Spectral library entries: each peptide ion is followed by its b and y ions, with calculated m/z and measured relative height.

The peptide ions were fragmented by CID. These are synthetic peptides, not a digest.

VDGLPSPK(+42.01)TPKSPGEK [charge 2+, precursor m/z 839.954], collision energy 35
272.12=6 (b3),
333.18=2 (y3),
385.21=3 (b4),
430.23=17 (y4),
482.26=2 (b5),
517.26=10 (y5),
517.78=2 (b10^2+),
555.81=30 (y10^2+),
569.29=3 (b6),
581.83=3 (b11^2+),
599.33=4 (y11^2+),
645.36=3 (y6),
647.85=100 (y12^2+),
666.35=2 (b7),
673.87=2 (b13^2+),
704.40=4 (y13^2+),
732.91=61 (y14^2+),
742.41=28 (y7),
766.90=4 (b15^2+),
790.42=3 (y15^2+),
843.46=2 (y8),
937.50=6 (b9),
1013.56=1 (y9),
1110.62=26 (y10),
1162.65=3 (b11),
1197.65=6 (y11),
1249.68=9 (b12),
1294.70=45 (y12),
1532.80=3 (b15)

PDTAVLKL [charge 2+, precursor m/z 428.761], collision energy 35
132.10=9 (y1),
213.09=64 (b2),
260.20=52 (y2),
272.20=6 (y5^2+),
314.13=39 (b3),
322.72=6 (y6^2+),
363.21=24 (b7^2+),
373.28=36 (y3),
385.17=48 (b4),
472.35=24 (y4),
484.24=48 (b5),
543.39=27 (y5),
597.32=100 (b6),
644.43=91 (y6),
725.42=24 (b7),
759.46=30 (y7)

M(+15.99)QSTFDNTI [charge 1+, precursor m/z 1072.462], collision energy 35
347.19=1 (y3),
363.13=8 (b3),
462.22=2 (y4),
464.18=12 (b4),
609.29=13 (y5),
611.25=23 (b5),
710.34=22 (y6),
726.28=85 (b6),
797.37=30 (y7),
840.32=52 (b7),
925.43=4 (y8),
941.37=100 (b8)

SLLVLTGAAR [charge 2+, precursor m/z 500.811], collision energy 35
175.12=3 (y1),
201.12=22 (b2),
246.16=8 (y2),
314.21=44 (b3),
317.19=13 (y3),
374.21=81 (y4),
400.75=30 (y8^2+),
413.28=63 (b4),
457.30=2 (y9^2+),
475.26=69 (y5),
526.36=37 (b5),
588.35=100 (y6),
627.41=54 (b6),
684.43=6 (b7),
687.41=58 (y7),
755.47=9 (b8),
800.50=47 (y8),
826.50=4 (b9)

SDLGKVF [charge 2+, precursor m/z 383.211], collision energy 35
166.09=37 (y1),
203.07=52 (b2),
265.15=3 (y2),
282.18=11 (y5^2+),
300.67=14 (b6^2+),
316.15=23 (b3),
339.69=4 (y6^2+),
393.25=2 (y3),
450.27=63 (y4),
501.27=5 (b5),
563.36=100 (y5),
600.34=43 (b6),
678.38=2 (y6)

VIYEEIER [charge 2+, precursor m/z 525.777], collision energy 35
175.12=8 (y1),
213.16=24 (b2),
304.16=4 (y2),
376.22=5 (b3),
417.25=7 (y3),
419.70=17 (y6^2+),
476.24=4 (y7^2+),
505.27=6 (b4),
546.29=8 (y4),
634.31=4 (b5),
675.33=14 (y5),
747.39=2 (b6),
838.39=100 (y6),
876.43=4 (b7),
951.48=2 (y7)

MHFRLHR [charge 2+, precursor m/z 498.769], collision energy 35
175.12=47 (y1),
269.11=30 (b2),
286.64=1 (b4^2+),
312.18=8 (y2),
343.18=3 (b5^2+),
364.72=10 (y5^2+),
411.71=12 (b6^2+),
416.18=14 (b3),
425.26=37 (y3),
433.25=15 (y6^2+),
572.28=12 (b4),
581.36=4 (y4),
685.36=7 (b5),
728.43=6 (y5),
822.42=100 (b6)